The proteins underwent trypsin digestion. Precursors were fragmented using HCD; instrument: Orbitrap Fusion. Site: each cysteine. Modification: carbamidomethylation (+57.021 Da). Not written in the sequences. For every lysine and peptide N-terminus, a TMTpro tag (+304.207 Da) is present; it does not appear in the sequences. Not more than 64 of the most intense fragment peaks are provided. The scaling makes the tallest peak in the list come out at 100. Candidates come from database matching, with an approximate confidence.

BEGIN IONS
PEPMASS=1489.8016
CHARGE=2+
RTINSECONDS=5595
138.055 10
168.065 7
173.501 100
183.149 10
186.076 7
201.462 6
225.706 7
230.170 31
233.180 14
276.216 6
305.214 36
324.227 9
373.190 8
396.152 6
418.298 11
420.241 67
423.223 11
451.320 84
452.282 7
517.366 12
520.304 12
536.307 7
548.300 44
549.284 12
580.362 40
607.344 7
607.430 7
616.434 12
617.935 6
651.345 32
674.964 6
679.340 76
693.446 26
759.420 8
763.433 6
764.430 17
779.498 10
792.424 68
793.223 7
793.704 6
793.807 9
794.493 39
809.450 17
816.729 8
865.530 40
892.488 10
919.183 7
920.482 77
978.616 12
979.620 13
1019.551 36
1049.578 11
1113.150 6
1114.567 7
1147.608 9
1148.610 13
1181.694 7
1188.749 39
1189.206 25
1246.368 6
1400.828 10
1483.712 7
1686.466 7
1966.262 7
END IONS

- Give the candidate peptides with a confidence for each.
  DQMLQVQNSTEPDPLLATLEK
Probability: 99%

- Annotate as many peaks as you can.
  305.214 is cleaved tag; 324.227 is int PLL; 373.190 is int QML; 420.241 is b1; 423.223 is int PDPL; 451.320 is y1; 520.304 is a2; 536.307 is int PDPLL; 548.300 is b2; 580.362 is y2; 607.344 is int PDPLLA; 651.345 is a3; 679.340 is b3; 693.446 is y3; 764.430 is a4; 792.424 is b4; 794.493 is y4; 865.530 is y5; 892.488 is a5; 920.482 is b5; 978.616 is y6; 979.620 is y6 isotope; 1019.551 is b6; 1147.608 is b7; 1188.749 is y8; 1400.828 is y10